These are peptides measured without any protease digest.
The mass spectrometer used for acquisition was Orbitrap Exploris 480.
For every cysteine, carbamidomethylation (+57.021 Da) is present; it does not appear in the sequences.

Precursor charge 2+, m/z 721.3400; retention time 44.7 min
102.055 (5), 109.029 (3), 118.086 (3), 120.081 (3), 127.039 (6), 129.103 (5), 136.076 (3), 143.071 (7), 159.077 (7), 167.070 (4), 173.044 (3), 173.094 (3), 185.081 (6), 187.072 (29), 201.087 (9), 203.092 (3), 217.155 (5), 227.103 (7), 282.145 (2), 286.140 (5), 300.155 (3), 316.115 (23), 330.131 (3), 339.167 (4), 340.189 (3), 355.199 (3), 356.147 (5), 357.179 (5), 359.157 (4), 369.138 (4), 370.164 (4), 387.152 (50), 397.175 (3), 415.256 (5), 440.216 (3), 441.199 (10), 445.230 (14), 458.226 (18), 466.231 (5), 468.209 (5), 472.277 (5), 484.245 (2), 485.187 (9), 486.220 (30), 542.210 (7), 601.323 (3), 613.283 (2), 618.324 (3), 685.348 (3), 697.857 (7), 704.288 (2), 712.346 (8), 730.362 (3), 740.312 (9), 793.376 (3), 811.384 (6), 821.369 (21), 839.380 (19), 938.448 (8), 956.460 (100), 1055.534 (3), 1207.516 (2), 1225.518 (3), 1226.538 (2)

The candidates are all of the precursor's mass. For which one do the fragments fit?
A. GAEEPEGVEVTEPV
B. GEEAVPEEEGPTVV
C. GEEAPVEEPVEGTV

B, which is GEEAVPEEEGPTVV.

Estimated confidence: almost certain
Peaks accounted for:
* 956.460 = y9
* 387.152 = b4
* 486.220 = b5
* 187.072 = b2
* 316.115 = b3
* 458.226 = a5
* 485.187 = int. PEEE
* 201.087 = int. EA
* 938.448 = y9-H2O
* 159.077 = a2
* 227.103 = int. PE
* 542.210 = int. PEEEG
* 468.209 = b5-H2O
* 415.256 = y4
* 472.277 = y5
* 217.155 = y2
* 356.147 = int. PEE
* 102.055 = Imm-E
* 369.138 = b4-H2O
* 359.157 = a4
* 330.131 = int. EEA
* 300.155 = int. EAV
* 601.323 = y6
* 1055.534 = y10
* 1225.518 = b12
* 730.362 = y7
* 118.086 = y1
* 355.199 = int. GPTV
* 173.094 = int. EA-CO
* 1207.516 = b12-H2O
* 282.145 = int. EAV-H2O